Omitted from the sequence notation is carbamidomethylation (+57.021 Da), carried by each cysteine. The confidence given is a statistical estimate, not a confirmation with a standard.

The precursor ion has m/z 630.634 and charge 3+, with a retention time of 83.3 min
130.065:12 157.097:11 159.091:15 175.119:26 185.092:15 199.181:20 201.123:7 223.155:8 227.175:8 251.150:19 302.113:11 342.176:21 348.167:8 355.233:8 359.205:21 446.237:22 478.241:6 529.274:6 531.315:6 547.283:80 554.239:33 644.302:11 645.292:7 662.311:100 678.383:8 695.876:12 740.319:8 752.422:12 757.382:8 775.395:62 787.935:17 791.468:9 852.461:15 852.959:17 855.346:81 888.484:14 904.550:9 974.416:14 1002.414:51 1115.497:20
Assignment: HLDGMWDFLIDTSPSR, 0.99
Monoisotopic mass: 1888.8778 Da | Intensity explained: 83% | Cleavages seen: 11 of 15 | Taxon: Dreissena polymorpha
Labelled peaks: 157.10 int(SP-CO), 159.09 immonium W, 175.12 y1, 185.09 int(SP), 199.18 int(LI-CO), 223.16 a2, 227.18 int(LI), 251.15 b2, 302.11 int(WD), 342.18 y3-NH3, 348.17 b3-H2O, 359.21 y3, 446.24 y4, 529.27 y5-H2O, 547.28 y5, 554.24 b5, 644.30 y6-H2O, 662.31 y6, 740.32 b6, 757.38 y7-H2O, 775.40 y7, 855.35 b7, 888.48 y8, 974.42 a8, 1002.41 b8, 1115.50 b9

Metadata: Taxon: Dreissena polymorpha. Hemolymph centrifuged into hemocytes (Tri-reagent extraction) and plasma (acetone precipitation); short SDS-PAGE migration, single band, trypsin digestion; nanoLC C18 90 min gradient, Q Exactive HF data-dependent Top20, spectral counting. For digestion, trypsin was used. Data acquired on Q Exactive HF.